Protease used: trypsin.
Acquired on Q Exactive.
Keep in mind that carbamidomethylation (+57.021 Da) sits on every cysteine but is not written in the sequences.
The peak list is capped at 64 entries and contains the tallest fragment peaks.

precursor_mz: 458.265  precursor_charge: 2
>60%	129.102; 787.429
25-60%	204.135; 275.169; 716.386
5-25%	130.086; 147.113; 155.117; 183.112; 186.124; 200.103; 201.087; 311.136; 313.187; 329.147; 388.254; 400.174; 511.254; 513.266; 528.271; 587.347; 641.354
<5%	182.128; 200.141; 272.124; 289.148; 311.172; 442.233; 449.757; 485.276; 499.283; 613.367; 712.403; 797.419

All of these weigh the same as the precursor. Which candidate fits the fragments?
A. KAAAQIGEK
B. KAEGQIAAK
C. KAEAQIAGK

C, namely KAEAQIAGK.

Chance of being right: 99%
Interpreted peaks: 147.113 is y1, 204.135 is y2, 275.169 is y3, 388.254 is y4, 587.347 is y6, 716.386 is y7, 787.429 is y8, 200.141 is b2, 528.271 is b5, 641.354 is b6, 712.403 is b7, 129.102 is y1-H2O, 130.086 is y1-NH3, 186.124 is y2-H2O, 499.283 is y5-NH3, 182.128 is b2-H2O, 183.112 is b2-NH3, 311.172 is b3-H2O, 511.254 is b5-NH3, 613.367 is a6, 449.757 is parent-NH3²⁺, 200.103 is internal AQ, 201.087 is internal AE, 272.124 is internal AEA, 311.136 is internal EAQ-H2O, 313.187 is internal AQI, 329.147 is internal EAQ